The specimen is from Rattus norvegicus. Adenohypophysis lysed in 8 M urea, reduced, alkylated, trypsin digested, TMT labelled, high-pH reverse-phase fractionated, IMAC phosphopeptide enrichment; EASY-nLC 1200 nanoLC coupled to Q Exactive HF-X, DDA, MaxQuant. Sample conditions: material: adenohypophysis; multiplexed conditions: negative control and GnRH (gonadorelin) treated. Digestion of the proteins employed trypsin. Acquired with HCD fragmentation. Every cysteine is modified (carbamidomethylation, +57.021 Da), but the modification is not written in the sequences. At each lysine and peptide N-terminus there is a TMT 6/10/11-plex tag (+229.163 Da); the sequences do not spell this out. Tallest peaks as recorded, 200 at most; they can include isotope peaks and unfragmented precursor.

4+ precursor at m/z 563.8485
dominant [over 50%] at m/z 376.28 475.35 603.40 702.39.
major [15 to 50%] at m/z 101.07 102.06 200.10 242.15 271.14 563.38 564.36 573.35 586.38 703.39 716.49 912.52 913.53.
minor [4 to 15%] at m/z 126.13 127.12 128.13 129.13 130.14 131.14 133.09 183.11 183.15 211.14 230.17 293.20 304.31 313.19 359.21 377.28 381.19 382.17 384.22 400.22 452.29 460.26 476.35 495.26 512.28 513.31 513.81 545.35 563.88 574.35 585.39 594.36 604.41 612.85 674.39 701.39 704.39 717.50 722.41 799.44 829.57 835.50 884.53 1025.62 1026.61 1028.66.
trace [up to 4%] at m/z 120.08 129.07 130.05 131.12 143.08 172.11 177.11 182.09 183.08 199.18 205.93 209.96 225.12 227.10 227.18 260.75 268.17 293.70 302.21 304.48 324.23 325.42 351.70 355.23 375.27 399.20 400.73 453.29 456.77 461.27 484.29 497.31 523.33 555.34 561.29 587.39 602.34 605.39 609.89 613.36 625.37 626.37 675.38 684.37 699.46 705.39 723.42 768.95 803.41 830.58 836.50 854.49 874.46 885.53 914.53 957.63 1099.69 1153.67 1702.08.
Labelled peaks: 376.28 [y1 +K]; 475.35 [y2 +V]; 603.40 [y3 +Q]; 302.21 [y3++]; 716.49 [y4 +L]; 829.57 [y5 +L]; 957.63 [y6 +Q]; 1028.66 [y7 +A]; 359.21 [b1 +E]; 460.26 [b2 +T]; 573.35 [b3 +L]; 702.39 [b4 +E]; 799.44 [b5 +P]; 912.52 [b6 +L]; 1025.62 [b7 +I]; 1153.67 [b8 +Q]; 586.38 [y3-NH3]; 699.46 [y4-NH3]; 555.34 [b3-H2O]; 545.35 [a3]; 884.53 [a6]; 143.08 [internal-AA]; 172.11 [internal-QA-CO]; 183.15 [internal-PL-CO]; 199.18 [internal-LI-CO]; 200.10 [internal-QA]; 211.14 [internal-PL]; 227.10 [internal-EP]; 227.18 [internal-LI]; 242.15 [internal-IQ]; 271.14 [internal-QAA]; 313.19 [internal-IQA]; 324.23 [internal-PLI]; 355.23 [internal-LIQ]; 384.22 [internal-IQAA]; 399.20 [internal-QAAQ]; 452.29 [internal-PLIQ]; 523.33 [internal-PLIQA]; 594.36 [internal-PLIQAA]; 101.07 [Q immonium]; 102.06 [E immonium]; 230.17 [cleaved tag]; 126.13 [reporter]; 127.12 [reporter]; 128.13 [reporter]; 129.13 [reporter]; 130.14 [reporter]; 131.14 [reporter]; 377.28 [y1 iso1]; 453.29 [internal-PLIQ iso1]; 461.27 [b2 iso1]; 476.35 [y2 iso1]; 574.35 [b3 iso1]; 587.39 [y3-NH3 iso1]; 604.41 [y3 iso1]; 703.39 [b4 iso1]; 704.39 [b4 iso2]; 705.39 [b4 iso3]; 717.50 [y4 iso1]; 830.58 [y5 iso1]; 885.53 [a6 iso1]; 913.53 [b6 iso1]; 914.53 [b6 iso2]
Interpretation: ETLEPLIQAAQLLQVK
Assignment confidence: 99%
Monoisotopic mass: 2251.3557 Da
Share of listed intensity explained: 76%
Bonds covered: 15 of 15
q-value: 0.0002
Protein match: Unconventional myosin-Va (Myo5a, Q9QYF3)
Location: 1715-1730
Protein's organism: Rattus norvegicus
Precursor neutral mass: 2251.365 Da